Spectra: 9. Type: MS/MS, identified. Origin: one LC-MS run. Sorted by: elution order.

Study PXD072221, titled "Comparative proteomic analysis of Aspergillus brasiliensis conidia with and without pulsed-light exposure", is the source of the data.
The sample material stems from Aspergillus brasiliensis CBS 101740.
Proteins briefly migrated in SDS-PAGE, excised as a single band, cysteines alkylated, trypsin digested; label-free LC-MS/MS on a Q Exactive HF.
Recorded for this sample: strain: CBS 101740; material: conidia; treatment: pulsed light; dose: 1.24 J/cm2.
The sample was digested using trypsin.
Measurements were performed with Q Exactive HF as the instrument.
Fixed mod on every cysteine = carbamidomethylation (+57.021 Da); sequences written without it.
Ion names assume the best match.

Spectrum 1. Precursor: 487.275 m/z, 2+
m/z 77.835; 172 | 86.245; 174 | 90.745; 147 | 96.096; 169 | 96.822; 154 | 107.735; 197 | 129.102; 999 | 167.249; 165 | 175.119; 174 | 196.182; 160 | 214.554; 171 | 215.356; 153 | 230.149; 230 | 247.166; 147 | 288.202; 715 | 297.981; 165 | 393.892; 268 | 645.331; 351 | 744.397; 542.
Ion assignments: 175.119 [y(1)] | 288.202 [y(2)] | 645.331 [y(5)] | 744.397 [y(6)] | 230.149 [b(2)]
Peptide call: TKVQNDLR
Assignment confidence: confident
Backbone bonds with an ion: 4 of 7

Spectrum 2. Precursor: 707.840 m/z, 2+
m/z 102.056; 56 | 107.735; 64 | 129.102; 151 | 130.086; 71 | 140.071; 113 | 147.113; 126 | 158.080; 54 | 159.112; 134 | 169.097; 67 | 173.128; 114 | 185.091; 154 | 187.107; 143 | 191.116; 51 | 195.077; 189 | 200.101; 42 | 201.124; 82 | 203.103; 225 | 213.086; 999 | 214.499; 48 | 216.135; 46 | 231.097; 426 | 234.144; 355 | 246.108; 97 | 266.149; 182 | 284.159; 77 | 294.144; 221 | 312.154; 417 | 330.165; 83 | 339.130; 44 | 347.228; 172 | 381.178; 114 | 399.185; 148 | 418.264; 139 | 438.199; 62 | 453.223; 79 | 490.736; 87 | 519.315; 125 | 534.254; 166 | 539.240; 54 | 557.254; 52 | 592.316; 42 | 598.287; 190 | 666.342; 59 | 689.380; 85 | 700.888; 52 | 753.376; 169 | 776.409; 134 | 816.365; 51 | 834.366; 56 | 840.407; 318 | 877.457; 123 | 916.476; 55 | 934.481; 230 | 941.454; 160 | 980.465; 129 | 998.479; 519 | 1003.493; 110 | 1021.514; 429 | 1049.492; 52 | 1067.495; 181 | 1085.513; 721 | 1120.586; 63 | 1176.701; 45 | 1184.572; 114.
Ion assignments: 147.113 [y(1)] | 234.144 [y(2)] | 347.228 [y(3)] | 418.264 [y(4)] | 519.315 [y(5)] | 666.342 [y(6)] | 753.376 [y(7)] | 840.407 [y(8)] | 941.454 [y(9)] | 998.479 [y(10)] | 1085.513 [y(11)] | 1184.572 [y(12)] | 231.097 [b(2)] | 330.165 [b(3)] | 129.102 [y(1)-H2O] | 130.086 [y(1)-NH3] | 216.135 [y(2)-H2O] | 689.380 [y(7)-CH4SO] | 776.409 [y(8)-CH4SO] | 877.457 [y(9)-CH4SO] | 934.481 [y(10)-CH4SO] | 980.465 [y(10)-H2O] | 490.736 [y(10)-H2O++] | 1021.514 [y(11)-CH4SO] | 1067.495 [y(11)-H2O] | 534.254 [y(11)-H2O++] | 1120.586 [y(12)-CH4SO] | 213.086 [b(2)-H2O] | 312.154 [b(3)-H2O] | 399.185 [b(4)-H2O] | 557.254 [b(6)-H2O] | 102.056 [a(1)] | 203.103 [a(2)] | 159.112 [VS-CO internal] | 169.097 [VS-H2O internal] | 173.128 [TV-CO internal] | 187.107 [VS internal] | 201.124 [TV internal] | 246.108 [SGT internal]
Peptide call: ETVSGTSSM[+15.9949]TALSK
Assignment confidence: confident
Backbone bonds with an ion: 12 of 13

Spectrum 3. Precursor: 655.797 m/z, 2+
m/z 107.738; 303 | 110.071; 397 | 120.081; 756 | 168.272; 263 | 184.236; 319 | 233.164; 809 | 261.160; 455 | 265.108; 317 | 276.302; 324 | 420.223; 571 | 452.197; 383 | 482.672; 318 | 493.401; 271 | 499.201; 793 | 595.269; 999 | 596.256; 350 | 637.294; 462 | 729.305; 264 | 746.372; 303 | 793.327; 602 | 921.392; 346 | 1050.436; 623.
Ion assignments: 420.223 [y(4)] | 793.327 [y(7)] | 921.392 [y(8)] | 1050.436 [y(9)] | 261.160 [b(2)] | 452.197 [y(8)-H2O++] | 233.164 [a(2)] | 120.081 [Imm-F]
Peptide call: LFEQEEDASSR
Assignment confidence: fairly confident
Backbone bonds with an ion: 4 of 10

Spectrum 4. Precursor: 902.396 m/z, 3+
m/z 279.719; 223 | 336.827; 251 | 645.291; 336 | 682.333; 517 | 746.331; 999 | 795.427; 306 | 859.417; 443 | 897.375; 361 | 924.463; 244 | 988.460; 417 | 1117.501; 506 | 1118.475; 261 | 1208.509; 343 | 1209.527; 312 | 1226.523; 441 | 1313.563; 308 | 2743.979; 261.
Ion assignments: 645.291 [y(5)] | 746.331 [y(6)] | 859.417 [y(7)] | 988.460 [y(8)] | 1117.501 [y(9)] | 897.375 [b(8)] | 1226.523 [b(11)] | 1313.563 [b(12)] | 682.333 [y(6)-CH4SO] | 924.463 [y(8)-CH4SO] | 1208.509 [b(11)-H2O]
Peptide call: STQGWAHEESLSQM[+15.9949]EEITSM[+15.9949]YTK
Assignment confidence: fairly confident
Backbone bonds with an ion: 8 of 22

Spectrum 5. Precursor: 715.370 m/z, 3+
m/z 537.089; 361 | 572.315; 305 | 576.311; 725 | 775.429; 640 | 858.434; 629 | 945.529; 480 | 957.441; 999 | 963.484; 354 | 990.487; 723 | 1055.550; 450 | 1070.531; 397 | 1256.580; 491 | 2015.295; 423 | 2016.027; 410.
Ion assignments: 775.429 [y(7)] | 945.529 [y(9)] | 957.441 [b(9)] | 1070.531 [b(10)] | 1256.580 [b(12)] | 990.487 [b(19)-H2O++]
Peptide call: ERPEGPFSGLEGLTVNKEGK
Assignment confidence: fairly confident
Backbone bonds with an ion: 5 of 19

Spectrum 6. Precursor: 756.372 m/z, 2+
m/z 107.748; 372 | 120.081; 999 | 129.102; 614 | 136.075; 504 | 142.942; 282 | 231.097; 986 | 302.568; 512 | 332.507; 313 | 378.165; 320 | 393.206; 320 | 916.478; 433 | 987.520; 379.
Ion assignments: 916.478 [y(9)] | 987.520 [y(10)] | 231.097 [b(2)] | 378.165 [b(3)] | 129.102 [y(1)-H2O] | 120.081 [Imm-F]
Peptide call: TEFFAINDDVGVGK
Assignment confidence: fairly confident
Backbone bonds with an ion: 4 of 13

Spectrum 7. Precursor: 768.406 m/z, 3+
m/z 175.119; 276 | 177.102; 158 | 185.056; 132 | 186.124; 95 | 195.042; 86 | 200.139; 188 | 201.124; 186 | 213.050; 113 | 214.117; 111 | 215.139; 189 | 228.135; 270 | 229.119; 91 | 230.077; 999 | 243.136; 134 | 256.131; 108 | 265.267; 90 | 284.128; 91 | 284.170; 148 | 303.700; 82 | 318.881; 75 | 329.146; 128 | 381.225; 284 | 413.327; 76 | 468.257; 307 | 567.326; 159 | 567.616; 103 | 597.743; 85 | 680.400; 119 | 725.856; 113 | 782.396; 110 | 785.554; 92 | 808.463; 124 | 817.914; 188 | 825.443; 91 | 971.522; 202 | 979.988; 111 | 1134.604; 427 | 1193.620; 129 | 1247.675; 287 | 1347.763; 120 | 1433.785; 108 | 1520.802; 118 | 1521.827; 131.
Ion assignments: 284.170 [y(2)] | 381.225 [y(3)] | 468.257 [y(4)] | 567.326 [y(5)] | 680.400 [y(6)] | 808.463 [y(7)] | 971.522 [y(8)] | 1134.604 [y(9)] | 1247.675 [y(10)] | 1433.785 [y(12)] | 1520.802 [y(13)] | 230.077 [b(2)] | 329.146 [b(3)] | 213.050 [b(2)-NH3] | 186.124 [NV-CO internal] | 200.139 [NL-CO internal] | 201.124 [LS internal] | 214.117 [NV internal] | 228.135 [NL internal]
Peptide call: DNVNLNLSSVIYYQIVSPHK
Assignment confidence: confident
Backbone bonds with an ion: 13 of 19

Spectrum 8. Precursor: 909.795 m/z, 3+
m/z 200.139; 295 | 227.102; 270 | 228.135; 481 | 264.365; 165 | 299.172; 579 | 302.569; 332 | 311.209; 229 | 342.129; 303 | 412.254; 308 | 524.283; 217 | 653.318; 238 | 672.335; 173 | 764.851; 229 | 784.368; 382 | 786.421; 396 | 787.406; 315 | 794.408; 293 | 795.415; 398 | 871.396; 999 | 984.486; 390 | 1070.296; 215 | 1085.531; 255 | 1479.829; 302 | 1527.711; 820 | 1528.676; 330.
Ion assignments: 524.283 [y(4)] | 653.318 [y(5)] | 784.368 [y(6)] | 871.396 [y(7)] | 984.486 [y(8)] | 1085.531 [y(9)] | 1527.711 [y(13)] | 228.135 [b(2)] | 299.172 [b(3)] | 412.254 [b(4)] | 200.139 [a(2)] | 227.102 [PE internal] | 342.129 [PED internal]
Peptide call: NLALVGQYVEIPEDTTLSMEYSVR
Assignment confidence: fairly confident
Backbone bonds with an ion: 10 of 23

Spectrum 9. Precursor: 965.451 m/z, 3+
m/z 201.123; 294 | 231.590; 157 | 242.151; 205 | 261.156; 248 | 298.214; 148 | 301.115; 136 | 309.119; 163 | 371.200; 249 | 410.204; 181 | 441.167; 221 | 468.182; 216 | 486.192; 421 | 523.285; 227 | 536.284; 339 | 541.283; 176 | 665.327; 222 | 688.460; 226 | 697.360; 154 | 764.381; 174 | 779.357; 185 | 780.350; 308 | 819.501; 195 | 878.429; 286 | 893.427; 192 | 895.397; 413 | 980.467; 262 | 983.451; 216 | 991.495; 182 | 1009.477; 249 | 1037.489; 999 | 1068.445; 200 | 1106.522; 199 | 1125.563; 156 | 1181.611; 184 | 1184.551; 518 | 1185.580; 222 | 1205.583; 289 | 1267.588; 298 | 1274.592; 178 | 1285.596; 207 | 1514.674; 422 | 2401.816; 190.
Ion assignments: 261.156 [y(2)] | 536.284 [y(4)] | 665.327 [y(5)] | 780.350 [y(6)] | 893.427 [y(7)] | 980.467 [y(8)] | 1037.489 [y(9)] | 1184.551 [y(10)] | 1285.596 [y(11)] | 1514.674 [y(13)] | 486.192 [b(6)] | 895.397 [b(11)] | 1267.588 [b(15)] | 991.495 [y(18)-H2O++] | 468.182 [b(6)-H2O] | 201.123 [LS internal] | 242.151 [GAL internal] | 301.115 [GGGE internal] | 410.204 [PPSGA internal] | 523.285 [PPSGAL internal]
Peptide call: NAGGGEPPSGALSTAINDTFGSLDEFQNK
Assignment confidence: fairly confident
Backbone bonds with an ion: 13 of 28